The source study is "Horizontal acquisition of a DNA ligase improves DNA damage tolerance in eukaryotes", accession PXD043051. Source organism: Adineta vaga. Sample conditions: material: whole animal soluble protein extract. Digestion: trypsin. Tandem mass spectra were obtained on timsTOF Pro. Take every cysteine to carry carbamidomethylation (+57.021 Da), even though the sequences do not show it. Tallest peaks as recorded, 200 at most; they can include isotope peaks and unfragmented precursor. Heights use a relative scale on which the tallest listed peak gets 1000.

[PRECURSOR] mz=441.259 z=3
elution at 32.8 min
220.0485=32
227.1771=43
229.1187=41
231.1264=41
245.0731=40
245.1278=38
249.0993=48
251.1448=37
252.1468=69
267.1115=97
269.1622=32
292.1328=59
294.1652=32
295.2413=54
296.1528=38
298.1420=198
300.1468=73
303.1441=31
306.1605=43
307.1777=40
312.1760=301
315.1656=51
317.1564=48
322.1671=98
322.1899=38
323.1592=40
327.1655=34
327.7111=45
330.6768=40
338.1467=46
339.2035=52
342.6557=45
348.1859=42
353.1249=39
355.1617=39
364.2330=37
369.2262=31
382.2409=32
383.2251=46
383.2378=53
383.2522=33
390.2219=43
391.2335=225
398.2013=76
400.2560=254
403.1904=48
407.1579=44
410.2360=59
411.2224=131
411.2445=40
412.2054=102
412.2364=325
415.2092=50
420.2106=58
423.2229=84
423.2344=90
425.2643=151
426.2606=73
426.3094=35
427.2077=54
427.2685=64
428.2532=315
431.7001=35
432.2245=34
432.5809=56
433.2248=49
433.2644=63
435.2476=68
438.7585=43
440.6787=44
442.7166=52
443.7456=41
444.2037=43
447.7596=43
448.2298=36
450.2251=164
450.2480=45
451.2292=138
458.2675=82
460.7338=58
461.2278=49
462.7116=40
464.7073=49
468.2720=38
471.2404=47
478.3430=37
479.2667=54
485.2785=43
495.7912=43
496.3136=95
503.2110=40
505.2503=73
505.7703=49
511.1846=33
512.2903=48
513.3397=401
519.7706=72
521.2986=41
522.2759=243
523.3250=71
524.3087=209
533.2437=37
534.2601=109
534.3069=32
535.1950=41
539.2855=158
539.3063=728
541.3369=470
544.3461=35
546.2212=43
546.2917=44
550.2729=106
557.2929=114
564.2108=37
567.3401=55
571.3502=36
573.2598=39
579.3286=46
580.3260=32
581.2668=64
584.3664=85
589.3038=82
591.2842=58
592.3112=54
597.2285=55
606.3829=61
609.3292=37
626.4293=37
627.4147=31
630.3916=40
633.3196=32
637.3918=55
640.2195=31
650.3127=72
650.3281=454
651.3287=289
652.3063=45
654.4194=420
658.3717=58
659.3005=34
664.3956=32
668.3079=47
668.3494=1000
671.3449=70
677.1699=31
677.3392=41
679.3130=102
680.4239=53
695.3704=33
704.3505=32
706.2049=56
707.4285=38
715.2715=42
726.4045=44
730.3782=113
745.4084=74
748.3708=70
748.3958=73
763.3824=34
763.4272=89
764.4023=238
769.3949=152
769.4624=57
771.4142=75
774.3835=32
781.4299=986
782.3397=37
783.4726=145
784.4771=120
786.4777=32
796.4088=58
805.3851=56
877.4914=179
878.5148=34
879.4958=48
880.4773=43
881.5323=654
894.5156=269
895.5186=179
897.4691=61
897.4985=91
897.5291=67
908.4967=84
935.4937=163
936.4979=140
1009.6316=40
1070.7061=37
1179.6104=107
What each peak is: 312.1760 is y2 +HR, 425.2643 is y3 +L, 539.3063 is y4 +N, 668.3494 is y5 +E, 781.4299 is y6 +L, 894.5156 is y7 +L, 447.7596 is y7²⁺, 315.1656 is b3 +KAD, 428.2532 is b4 +I, 541.3369 is b5 +L, 654.4194 is b6 +L, 327.7111 is b6²⁺, 783.4726 is b7 +E, 897.4985 is b8 +N, 294.1652 is y2-H2O, 521.2986 is y4-H2O, 522.2759 is y4-NH3, 650.3281 is y5-H2O, 763.4272 is y6-H2O, 764.4023 is y6-NH3, 877.4914 is y7-NH3, 438.7585 is y7-H2O²⁺, 495.7912 is y8-NH3²⁺, 298.1420 is b3-NH3, 410.2360 is b4-H2O, 411.2224 is b4-NH3, 523.3250 is b5-H2O, 524.3087 is b5-NH3, 637.3918 is b6-NH3, 383.2251 is b7-H2O²⁺, 879.4958 is b8-H2O, 880.4773 is b8-NH3, 400.2560 is a4, 513.3397 is a5, 626.4293 is a6, 435.2476 is p-H2O³⁺, 227.1771 is internal IL, 229.1187 is internal DI, 651.3287 is y5-H2O 13C, 784.4771 is b7 13C, 895.5186 is y7 13C
Likeliest peptide: KADILLENLHR (very high, 99%)
Modified residues: none | Elemental formula: C58H100N18O17 | Calculated monoisotopic mass: 1320.7514 Da | Intensity explained: 48% | Stretches of unproven order: K1-D3, H10-R11